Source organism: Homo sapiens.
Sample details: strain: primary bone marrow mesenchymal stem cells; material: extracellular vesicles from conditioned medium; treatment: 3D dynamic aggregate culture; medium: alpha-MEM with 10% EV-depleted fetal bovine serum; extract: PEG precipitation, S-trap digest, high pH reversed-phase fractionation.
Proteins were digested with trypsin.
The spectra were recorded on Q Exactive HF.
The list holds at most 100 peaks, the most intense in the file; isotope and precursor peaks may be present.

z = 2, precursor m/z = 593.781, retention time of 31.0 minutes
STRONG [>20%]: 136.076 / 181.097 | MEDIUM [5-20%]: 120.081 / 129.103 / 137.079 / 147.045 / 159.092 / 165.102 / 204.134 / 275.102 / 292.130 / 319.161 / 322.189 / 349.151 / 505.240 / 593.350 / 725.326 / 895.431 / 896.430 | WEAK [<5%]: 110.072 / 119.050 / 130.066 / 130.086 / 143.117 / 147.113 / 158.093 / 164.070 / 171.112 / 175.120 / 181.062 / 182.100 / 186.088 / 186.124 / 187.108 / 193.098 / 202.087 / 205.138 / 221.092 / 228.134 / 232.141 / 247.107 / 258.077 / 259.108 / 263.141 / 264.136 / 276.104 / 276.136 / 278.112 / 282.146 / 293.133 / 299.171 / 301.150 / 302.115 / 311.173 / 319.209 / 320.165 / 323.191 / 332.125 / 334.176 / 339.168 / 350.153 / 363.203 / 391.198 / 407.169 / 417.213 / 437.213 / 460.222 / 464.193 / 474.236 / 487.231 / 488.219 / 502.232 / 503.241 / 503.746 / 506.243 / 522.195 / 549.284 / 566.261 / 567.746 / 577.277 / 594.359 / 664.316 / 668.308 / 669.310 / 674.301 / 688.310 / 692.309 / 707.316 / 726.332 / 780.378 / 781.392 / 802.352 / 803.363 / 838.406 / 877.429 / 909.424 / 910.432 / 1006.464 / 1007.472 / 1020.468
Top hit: YQGEFGLNMK - 90%
Chemical formula: C53H79N13O16S; Calculated mass: 1185.5488 Da; Bonds covered: 4 of 9; From protein: Ankyrin repeat and MYND domain-containing protein 1 (ANKMY1, Q9P2S6); Organism: Homo sapiens; Neutral mass: 1185.547 Da
Ion assignments:
Y immonium	136.076
y8	895.431
F immonium	120.081
b2	292.130
b3	349.151
y8 13C	896.430
b2-NH3	275.102
Y immonium 13C	137.079
y1-H2O	129.103
y9-NH3	1006.464
y1	147.113
b8	909.424
b8 13C	910.432
y9-H2O++	503.241
y7	838.406
y9-NH3 13C	1007.472
int. LN	228.134
y8-H2O	877.429
y1-NH3	130.086
b3-NH3	332.125
b3 13C	350.153
y9-H2O++ 13C	503.746
int. QG	186.088
int. GL-CO	143.117
int. GL	171.112
b2-NH3 13C	276.104
b2 13C	293.133
a2	264.136
int. QG-CO	158.093